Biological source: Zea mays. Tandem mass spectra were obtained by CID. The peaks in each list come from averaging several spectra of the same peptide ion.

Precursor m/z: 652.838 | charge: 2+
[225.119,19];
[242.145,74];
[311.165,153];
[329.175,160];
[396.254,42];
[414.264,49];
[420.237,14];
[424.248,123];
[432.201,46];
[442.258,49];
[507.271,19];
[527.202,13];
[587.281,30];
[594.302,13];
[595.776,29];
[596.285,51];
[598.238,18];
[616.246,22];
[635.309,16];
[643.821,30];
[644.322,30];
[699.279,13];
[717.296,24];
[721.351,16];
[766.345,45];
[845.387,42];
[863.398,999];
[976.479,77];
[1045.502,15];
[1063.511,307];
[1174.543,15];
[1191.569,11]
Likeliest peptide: IQSIPDGSSTATK
Certainty: near certain
PTMs: none; Cleavages seen: 8 of 12; Residues the ladder does not order: D6-G7, T10-K13
What each peak is: 225.12: b2-NH3, 242.15: b2, 311.17: b3-H2O, 329.18: b3, 414.26: a4, 420.24: y4, 424.25: b4-H2O, 432.20: y9(2+), 442.26: b4, 507.27: y5, 587.28: y12-H2O(2+), 594.30: y6, 596.29: y12(2+), 643.82: p-H2O(2+), 644.32: p-NH3(2+), 766.35: y8, 845.39: y9-H2O, 863.40: y9, 976.48: y10, 1045.50: y11-H2O, 1063.51: y11, 1174.54: y12-NH3, 1191.57: y12